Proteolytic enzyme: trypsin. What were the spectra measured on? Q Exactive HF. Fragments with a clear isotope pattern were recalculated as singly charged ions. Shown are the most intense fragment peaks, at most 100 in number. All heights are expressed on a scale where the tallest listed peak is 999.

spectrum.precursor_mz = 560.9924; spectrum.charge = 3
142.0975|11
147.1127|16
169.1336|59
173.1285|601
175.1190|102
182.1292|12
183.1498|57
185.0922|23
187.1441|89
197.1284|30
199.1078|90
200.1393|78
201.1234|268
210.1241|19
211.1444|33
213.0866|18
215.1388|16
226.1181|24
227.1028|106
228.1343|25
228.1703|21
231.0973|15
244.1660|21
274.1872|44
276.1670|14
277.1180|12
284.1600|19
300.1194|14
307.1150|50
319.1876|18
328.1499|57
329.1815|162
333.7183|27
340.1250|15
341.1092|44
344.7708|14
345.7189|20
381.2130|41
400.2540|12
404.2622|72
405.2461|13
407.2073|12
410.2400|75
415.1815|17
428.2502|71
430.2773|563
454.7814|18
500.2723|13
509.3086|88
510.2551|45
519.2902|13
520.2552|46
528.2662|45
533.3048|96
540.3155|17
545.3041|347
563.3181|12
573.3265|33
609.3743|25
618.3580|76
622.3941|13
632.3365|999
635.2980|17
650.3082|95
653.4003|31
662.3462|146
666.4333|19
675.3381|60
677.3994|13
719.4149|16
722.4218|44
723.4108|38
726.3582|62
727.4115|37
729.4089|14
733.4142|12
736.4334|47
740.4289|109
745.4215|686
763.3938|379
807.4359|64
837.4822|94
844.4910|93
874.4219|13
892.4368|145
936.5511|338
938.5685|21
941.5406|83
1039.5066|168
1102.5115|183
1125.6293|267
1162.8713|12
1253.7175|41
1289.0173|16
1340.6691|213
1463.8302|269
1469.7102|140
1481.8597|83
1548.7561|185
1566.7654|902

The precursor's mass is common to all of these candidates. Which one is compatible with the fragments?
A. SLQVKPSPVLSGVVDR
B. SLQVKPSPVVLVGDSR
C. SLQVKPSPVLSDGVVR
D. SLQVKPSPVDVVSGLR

Pick C, SLQVKPSPVLSDGVVR. Counting the matched b and y ions gives 16 for A, 14 for B, 18 for C and 14 for D.

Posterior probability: 99%
Interpreted peaks: 632.34 -> y6, 745.42 -> y7, 173.13 -> a2, 430.28 -> y4, 545.30 -> y5, 936.55 -> b9, 1463.83 -> y14-NH3, 201.12 -> b2, 1125.63 -> y11, 329.18 -> b3, 740.43 -> b7, 175.12 -> y1, 837.48 -> b8, 844.49 -> y8, 941.54 -> y9, 200.14 -> int QV-CO, 618.36 -> y12-H2O++, 410.24 -> b4-H2O, 428.25 -> b4, 169.13 -> int PV-CO, 274.19 -> y2, 722.42 -> b7-H2O, 381.21 -> int PSPV, 1253.72 -> y12, 723.41 -> b7-NH3, 727.41 -> y7-H2O, 653.40 -> b6, 197.13 -> int PV, 228.13 -> int QV, 185.09 -> int PS, 228.17 -> int VK, 284.16 -> int SPV, 400.25 -> a4, 563.32 -> y11++